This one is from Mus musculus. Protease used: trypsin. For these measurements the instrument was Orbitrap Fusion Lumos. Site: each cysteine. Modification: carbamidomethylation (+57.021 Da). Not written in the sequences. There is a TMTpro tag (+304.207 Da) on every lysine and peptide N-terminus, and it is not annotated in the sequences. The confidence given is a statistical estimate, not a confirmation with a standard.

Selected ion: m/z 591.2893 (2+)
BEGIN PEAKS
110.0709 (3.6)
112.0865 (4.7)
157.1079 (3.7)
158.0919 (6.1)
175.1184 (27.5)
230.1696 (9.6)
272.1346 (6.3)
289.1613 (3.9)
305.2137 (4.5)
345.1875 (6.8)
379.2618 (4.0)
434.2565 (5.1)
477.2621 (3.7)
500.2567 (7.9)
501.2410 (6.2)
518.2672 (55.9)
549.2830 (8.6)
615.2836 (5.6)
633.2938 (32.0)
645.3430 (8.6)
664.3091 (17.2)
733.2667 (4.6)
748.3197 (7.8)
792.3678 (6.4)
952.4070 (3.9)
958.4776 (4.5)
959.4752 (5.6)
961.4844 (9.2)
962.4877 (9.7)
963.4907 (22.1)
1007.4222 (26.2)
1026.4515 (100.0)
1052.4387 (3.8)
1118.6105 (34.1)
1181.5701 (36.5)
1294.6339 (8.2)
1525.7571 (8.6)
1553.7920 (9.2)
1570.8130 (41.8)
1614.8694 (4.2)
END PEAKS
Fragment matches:
175.1184	y1
289.1613	y2
518.2672	y4
633.2938	y5
748.3197	y6
434.2565	b1
549.2830	b2
664.3091	b3
792.3678	b4
157.1079	y1-H2O
158.0919	y1-NH3
272.1346	y2-NH3
500.2567	y4-H2O
501.2410	y4-NH3
615.2836	y5-H2O
1181.5701	prec
112.0865	imm. R-NH3
305.2137	tag ion
Best candidate: EDN[+0.9840]QTNR, confident
Mods: deamidation on N3 | Calculated monoisotopic mass: 1180.5645 Da | Error: -0.4 ppm | Bond coverage: 6 of 6 | Protein match: Guanine nucleotide-binding protein G(s) subunit alpha isoforms XLas (Gnas, Q6R0H7) | Neutral mass: 1180.564 Da | Residues the ladder does not order: none